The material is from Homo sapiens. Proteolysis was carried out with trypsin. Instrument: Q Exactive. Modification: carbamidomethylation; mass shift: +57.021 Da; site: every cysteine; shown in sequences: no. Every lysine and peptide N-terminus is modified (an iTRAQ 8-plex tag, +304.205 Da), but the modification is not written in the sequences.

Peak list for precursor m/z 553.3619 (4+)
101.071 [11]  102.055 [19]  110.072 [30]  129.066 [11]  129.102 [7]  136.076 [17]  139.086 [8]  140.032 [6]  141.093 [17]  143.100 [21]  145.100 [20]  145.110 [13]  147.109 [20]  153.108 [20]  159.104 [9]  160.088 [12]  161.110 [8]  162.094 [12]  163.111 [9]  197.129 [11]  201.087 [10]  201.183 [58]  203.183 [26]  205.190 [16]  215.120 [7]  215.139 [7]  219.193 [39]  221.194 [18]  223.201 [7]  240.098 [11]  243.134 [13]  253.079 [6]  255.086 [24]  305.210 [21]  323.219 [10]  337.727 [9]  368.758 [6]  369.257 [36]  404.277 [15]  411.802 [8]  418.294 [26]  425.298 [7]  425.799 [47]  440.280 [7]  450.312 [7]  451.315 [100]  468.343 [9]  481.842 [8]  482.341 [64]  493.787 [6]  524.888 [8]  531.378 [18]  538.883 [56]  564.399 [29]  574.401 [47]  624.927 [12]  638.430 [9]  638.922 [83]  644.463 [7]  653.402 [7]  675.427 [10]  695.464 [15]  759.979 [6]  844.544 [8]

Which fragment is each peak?
m/z 101.071: Q immonium
m/z 102.055: E immonium
m/z 201.087: internal-AE
m/z 215.139: internal-EL-CO
m/z 243.134: internal-EL
m/z 305.210: whole tag
m/z 369.257: b1++
m/z 425.799: b2++
m/z 451.315: y1
m/z 482.341: b3++
m/z 538.883: b4++
m/z 564.399: y2
m/z 574.401: b5++
m/z 638.922: b6++
m/z 675.427: y3-NH3
m/z 695.464: b7++
m/z 759.979: b8++

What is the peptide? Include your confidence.
KILLAELEQLK
Probability: 0.99

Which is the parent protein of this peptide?
Vimentin (VIM, P08670), residues 129 to 139.

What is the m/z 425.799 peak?
The ion b2++ gives the peak at m/z 425.799; it corresponds to the first 2 residues (KI), charge 2+.

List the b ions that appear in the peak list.
b1, b2, b3, b4, b5, b6, b7 and b8.